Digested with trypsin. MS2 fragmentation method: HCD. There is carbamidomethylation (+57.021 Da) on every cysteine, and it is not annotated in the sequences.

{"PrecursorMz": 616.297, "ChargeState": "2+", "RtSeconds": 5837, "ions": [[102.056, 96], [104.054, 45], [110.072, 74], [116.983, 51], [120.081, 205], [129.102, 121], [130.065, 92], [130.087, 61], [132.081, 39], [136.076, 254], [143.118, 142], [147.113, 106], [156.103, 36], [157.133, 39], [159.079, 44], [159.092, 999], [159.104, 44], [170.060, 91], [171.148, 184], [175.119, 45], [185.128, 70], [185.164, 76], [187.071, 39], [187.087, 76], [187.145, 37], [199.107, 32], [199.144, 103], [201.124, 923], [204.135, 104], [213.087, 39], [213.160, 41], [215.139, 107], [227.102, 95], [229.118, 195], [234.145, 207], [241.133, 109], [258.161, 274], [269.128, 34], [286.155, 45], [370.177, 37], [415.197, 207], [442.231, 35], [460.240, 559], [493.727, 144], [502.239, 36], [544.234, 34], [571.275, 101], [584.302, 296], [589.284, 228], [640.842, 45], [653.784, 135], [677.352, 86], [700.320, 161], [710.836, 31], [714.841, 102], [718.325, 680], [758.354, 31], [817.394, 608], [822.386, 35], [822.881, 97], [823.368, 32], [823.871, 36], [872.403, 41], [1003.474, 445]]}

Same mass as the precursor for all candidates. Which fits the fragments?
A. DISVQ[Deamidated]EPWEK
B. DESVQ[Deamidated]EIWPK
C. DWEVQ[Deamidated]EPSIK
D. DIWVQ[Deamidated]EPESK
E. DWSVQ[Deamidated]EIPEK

The answer is DIWVQ[Deamidated]EPESK, option D. Matched b and y ion counts: 4 for A, 1 for B, 1 for C, 10 for D and 1 for E.

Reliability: 0.99
Ion assignments: immonium E = 102.056; y1-H2O = 129.102; y1-NH3 = 130.087; y1 = 147.113; immonium W = 159.092; int EP-CO = 199.107; a2 = 201.124; int EP = 227.102; b2 = 229.118; y2 = 234.145; int WV-CO = 258.161; int WV = 286.155; b3 = 415.197; y4-H2O = 442.231; y4 = 460.240; y8-NH3++ = 493.727; y8++ = 502.239; y5-H2O = 571.275; y5 = 589.284; y6-H2O = 700.320; y6 = 718.325; y7 = 817.394; y8 = 1003.474